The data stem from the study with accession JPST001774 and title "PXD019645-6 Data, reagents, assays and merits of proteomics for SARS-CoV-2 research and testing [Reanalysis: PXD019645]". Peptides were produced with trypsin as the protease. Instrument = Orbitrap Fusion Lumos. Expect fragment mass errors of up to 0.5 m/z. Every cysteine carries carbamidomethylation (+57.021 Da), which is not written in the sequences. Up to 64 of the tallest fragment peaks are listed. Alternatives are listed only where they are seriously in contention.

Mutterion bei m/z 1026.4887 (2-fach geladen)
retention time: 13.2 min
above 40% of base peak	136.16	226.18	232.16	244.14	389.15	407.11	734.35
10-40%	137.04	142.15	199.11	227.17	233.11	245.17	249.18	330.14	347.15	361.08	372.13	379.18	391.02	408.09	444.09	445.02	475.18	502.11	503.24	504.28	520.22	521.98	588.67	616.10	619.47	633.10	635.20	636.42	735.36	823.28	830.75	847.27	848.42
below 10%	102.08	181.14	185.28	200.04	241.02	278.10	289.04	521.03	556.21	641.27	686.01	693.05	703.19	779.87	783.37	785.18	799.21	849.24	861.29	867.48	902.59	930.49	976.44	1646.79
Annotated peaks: 232.16 (y(2)+ +GR) | 347.15 (y(3)+ +D) | 475.18 (y(4)+ +K) | 635.20 (y(5)+ +C) | 734.35 (y(6)+ +V) | 976.44 (y(8)+ +EI) | 588.67 (y(10)++ +AE) | 823.28 (y(14)++) | 244.14 (b(2)+ +EN) | 407.11 (b(3)+ +Y) | 520.22 (b(4)+ +L) | 330.14 (y(3)-NH3+) | 226.18 (b(2)-H2O+) | 389.15 (b(3)-H2O+) | 502.11 (b(4)-H2O+) | 930.49 (b(8)-NH3+) | 102.08 (a(1)+) | 379.18 (a(3)+) | 136.16 (immonium Y) | 408.09 (b(3)+ iso1) | 521.03 (b(4)+ iso1) | 735.36 (y(6)+ iso1)
Possible sequences:
1. ENYLIQDAEEIVCKDGR (99%)
Calculated monoisotopic mass: 2050.9630 Da; Mass error: -0.1 ppm; Intensity explained: 62%; Backbone bonds with an ion: 10 of 16; Measured neutral mass: 2050.963 Da; Residues whose order the peaks leave open: E1-N2, I5-D7, A8-E9, E10-I11, G16-R17